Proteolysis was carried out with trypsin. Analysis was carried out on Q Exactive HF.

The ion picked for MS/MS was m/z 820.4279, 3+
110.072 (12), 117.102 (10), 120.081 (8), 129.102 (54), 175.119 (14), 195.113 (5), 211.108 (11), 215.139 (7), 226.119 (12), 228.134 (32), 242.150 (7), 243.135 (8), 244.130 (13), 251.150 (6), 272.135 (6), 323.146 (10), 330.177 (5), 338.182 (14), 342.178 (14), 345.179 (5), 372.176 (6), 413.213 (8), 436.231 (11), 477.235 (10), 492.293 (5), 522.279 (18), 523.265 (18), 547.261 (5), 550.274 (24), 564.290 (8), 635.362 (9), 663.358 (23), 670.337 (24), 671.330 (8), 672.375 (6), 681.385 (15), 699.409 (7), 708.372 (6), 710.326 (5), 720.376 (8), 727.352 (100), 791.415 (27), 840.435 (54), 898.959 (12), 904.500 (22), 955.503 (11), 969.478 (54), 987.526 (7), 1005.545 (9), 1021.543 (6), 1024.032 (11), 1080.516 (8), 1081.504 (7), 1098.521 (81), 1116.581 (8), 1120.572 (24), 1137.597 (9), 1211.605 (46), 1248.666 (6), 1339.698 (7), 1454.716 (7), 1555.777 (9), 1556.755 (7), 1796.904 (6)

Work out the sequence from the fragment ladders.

From precursor m/z 820.4279 and charge 3+, the neutral mass comes to 2458.262 Da.

y series, reading in from the C-terminus, initial value water plus a proton (19.018):
y1 175.119: +156.101 = R
y3 436.231: +261.112 = tentatively F + N, order unknown
y4 523.265: +87.034 = S
y5 670.337: +147.072 = F
y6 727.352: +57.015 = G
y7 840.435: +113.083 = L/I
y8 969.478: +129.043 = E
y9 1098.521: +129.043 = E
y10 1211.605: +113.084 = L/I
y11 1339.698: +128.093 = K
y12 1454.716: +115.018 = D
y13 1555.777: +101.061 = T
y ion 1796.904: +241.127 = tentatively L/I + Q, order unknown
Spacing between the final y ion and MH+: 662.37 = a stretch of undetermined residues

Starting from a proton (1.007), the b series reads from the N-terminus:
b2 228.134: +227.127 = tentatively A + R, or L/I + N, or Q + V, order unknown
b3 342.178: +114.044 = N
b4 413.213: +71.035 = A
b5 550.274: +137.061 = H
b6 663.358: +113.084 = L/I
b7 720.376: +57.018 = G
b8 791.415: +71.039 = A
b9 904.500: +113.085 = L/I
b10 1005.545: +101.045 = T
b11 1120.572: +115.027 = D
b12 1248.666: +128.094 = K

Partial sequence: [gap 227.127]NAHLGALTDKLEELGFS[gap 261.112]R. Each L may be isoleucine.

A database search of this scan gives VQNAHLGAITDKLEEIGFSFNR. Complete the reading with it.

VQ weighs 227.127, for the gap of 227.127.
FN weighs 261.111, for the gap of 261.112.
The peptide's calculated mass is 2458.260 Da.

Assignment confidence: secure, 99%
Assigned peaks:
mz,ion
110.07,Imm-H
120.08,Imm-F
175.12,y1
211.11,b2-17
215.14,internal IT
228.13,b2
242.15,internal LGA
243.14,internal LE
244.13,internal DK
251.15,internal HL
272.14,y2-17
323.15,internal NAH
342.18,b3
345.18,internal TDK
372.18,internal LEE
413.21,b4
436.23,y3
522.28,a5
523.27,y4
550.27,b5
635.36,a6
663.36,b6
670.34,y5
672.38,b13-18^2
681.39,b13^2
710.33,y6-17
720.38,b7
727.35,y6
791.42,b8
840.44,y7
898.96,y16^2
904.50,b9
955.50,y17^2
969.48,y8
987.53,b10-18
1005.55,b10
1024.03,y18^2
1080.52,y9-18
1081.50,y9-17
1098.52,y9
1116.58,y20^2
1120.57,b11
1211.61,y10
1248.67,b12
1339.70,y11
1454.72,y12
1555.78,y13
1796.90,y16